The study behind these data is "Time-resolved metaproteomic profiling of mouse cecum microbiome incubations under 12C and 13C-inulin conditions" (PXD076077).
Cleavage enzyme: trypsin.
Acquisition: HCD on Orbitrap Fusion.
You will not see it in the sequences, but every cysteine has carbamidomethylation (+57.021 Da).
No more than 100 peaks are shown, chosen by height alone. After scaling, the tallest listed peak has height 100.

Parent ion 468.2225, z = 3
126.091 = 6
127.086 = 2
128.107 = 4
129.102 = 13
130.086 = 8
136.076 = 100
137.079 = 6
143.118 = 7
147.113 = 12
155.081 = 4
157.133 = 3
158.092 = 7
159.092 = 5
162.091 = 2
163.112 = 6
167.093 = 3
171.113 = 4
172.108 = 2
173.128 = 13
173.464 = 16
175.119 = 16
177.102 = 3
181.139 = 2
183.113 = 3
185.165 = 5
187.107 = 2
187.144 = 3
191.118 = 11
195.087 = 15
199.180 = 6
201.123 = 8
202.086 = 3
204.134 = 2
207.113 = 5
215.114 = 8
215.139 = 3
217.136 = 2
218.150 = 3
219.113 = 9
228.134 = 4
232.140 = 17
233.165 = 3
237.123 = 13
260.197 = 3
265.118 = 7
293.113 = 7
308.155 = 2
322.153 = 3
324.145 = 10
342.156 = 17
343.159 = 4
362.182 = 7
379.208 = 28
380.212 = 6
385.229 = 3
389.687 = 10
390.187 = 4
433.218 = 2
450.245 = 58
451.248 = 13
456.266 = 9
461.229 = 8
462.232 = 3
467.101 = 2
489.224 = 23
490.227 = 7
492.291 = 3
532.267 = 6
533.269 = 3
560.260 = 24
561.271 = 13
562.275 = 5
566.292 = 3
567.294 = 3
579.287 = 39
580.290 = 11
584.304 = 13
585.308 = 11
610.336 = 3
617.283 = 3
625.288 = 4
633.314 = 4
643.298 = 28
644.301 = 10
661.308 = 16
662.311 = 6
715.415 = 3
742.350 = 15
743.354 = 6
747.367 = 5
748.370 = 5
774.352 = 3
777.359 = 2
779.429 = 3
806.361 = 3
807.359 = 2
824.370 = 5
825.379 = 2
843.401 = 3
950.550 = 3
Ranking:
1. HGFFATYEAFGR - 99%
Elemental formula: C67H87N17O17 | Calculated mass: 1401.6466 Da | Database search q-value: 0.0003 | Order not fixed by the main ion series: H1-G2
Identified fragments:
  136.076 immonium Y
  137.079 immonium Y 13C
  158.092 y1-NH3
  167.093 a2
  175.119 y1
  191.118 int. FA-CO
  195.087 b2
  215.114 y2-NH3
  219.113 int. FA
  232.140 y2
  237.123 int. TY-CO
  265.118 int. TY
  293.113 int. YE
  322.153 b6-H2O++
  324.145 b3-H2O
  342.156 b3
  343.159 b3 13C
  362.182 y3-NH3
  379.208 y3
  380.212 y3 13C
  433.218 y4-NH3
  450.245 y4
  451.248 y4 13C
  461.229 a4
  462.232 a4 13C
  489.224 b4
  490.227 b4 13C
  532.267 a5
  533.269 a5 13C
  560.260 b5
  579.287 y5
  580.290 y5 13C
  633.314 a6
  643.298 b6-H2O
  644.301 b6-H2O 13C
  661.308 b6
  662.311 b6 13C
  742.350 y6
  743.354 y6 13C
  806.361 b7-H2O
  807.359 b7-H2O 13C
  824.370 b7
  825.379 b7 13C
  843.401 y7